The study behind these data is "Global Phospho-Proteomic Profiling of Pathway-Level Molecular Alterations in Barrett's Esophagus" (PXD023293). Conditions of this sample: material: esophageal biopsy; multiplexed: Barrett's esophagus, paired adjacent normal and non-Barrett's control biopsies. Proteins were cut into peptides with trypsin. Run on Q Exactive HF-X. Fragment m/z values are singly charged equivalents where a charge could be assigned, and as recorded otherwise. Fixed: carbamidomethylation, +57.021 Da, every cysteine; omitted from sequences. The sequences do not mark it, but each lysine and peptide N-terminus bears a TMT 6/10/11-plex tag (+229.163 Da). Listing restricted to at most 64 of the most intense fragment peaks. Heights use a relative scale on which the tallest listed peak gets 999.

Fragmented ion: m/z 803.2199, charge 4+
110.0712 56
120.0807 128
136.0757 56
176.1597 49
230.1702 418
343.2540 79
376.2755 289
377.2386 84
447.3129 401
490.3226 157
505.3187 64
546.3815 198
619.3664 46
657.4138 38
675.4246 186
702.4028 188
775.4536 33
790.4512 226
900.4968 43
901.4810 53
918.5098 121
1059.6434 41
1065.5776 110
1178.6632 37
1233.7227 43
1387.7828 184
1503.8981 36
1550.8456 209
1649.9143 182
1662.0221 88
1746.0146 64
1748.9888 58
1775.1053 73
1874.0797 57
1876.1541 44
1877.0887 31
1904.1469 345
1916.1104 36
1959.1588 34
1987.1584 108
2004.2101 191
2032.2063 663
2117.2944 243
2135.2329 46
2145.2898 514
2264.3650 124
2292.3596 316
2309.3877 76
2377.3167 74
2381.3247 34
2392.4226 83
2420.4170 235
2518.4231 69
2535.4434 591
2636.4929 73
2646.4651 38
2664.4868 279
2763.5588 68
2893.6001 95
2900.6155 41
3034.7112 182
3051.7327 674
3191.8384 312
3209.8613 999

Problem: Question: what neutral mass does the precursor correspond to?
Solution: Applying (m/z − 1.00728) × 4 yields 3208.850 Da.

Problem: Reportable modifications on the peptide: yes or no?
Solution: No, nothing to report.

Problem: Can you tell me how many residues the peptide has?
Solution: Residue count: 19.

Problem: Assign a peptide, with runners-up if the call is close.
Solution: FIEQEKAKLEQLFQDEVAK
Match probability: 99%
Also possible: none

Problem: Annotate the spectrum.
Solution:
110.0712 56 unassigned
120.0807 128 imm F
136.0757 56 unassigned
176.1597 49 unassigned
230.1702 418 intact tag
343.2540 79 unassigned
376.2755 289 y1
377.2386 84 b1
447.3129 401 y2
490.3226 157 b2
505.3187 64 unassigned
546.3815 198 y3
619.3664 46 b3
657.4138 38 y4-18
675.4246 186 y4
702.4028 188 unassigned
775.4536 33 unassigned
790.4512 226 y5
900.4968 43 y6-18
901.4810 53 y6-17
918.5098 121 y6
1059.6434 41 unassigned
1065.5776 110 y7
1178.6632 37 y8
1233.7227 43 b6
1387.7828 184 unassigned
1503.8981 36 unassigned
1550.8456 209 unassigned
1649.9143 182 unassigned
1662.0221 88 b8
1746.0146 64 unassigned
1748.9888 58 unassigned
1775.1053 73 b9
1874.0797 57 unassigned
1876.1541 44 a10
1877.0887 31 unassigned
1904.1469 345 b10
1916.1104 36 unassigned
1959.1588 34 unassigned
1987.1584 108 unassigned
2004.2101 191 a11
2032.2063 663 b11
2117.2944 243 a12
2135.2329 46 unassigned
2145.2898 514 b12
2264.3650 124 a13
2292.3596 316 b13
2309.3877 76 unassigned
2377.3167 74 unassigned
2381.3247 34 unassigned
2392.4226 83 a14
2420.4170 235 b14
2518.4231 69 b15-17
2535.4434 591 b15
2636.4929 73 a16
2646.4651 38 b16-18
2664.4868 279 b16
2763.5588 68 b17
2893.6001 95 unassigned
2900.6155 41 unassigned
3034.7112 182 unassigned
3051.7327 674 unassigned
3191.8384 312 unassigned
3209.8613 999 prec

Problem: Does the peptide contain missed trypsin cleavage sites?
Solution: The enzyme failed to cut after K6 and K8, giving a count of 2.

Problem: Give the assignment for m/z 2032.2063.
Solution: Peak at m/z 2032.2063, assigned b11: the first 11 residues (FIEQEKAKLEQ), charge 1+.

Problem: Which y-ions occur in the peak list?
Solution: y1, y2, y3, y4, y5, y6, y7 and y8.

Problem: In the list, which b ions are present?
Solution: b1, b2, b3, b6, b8, b9, b10, b11, b12, b13, b14, b15, b16 and b17.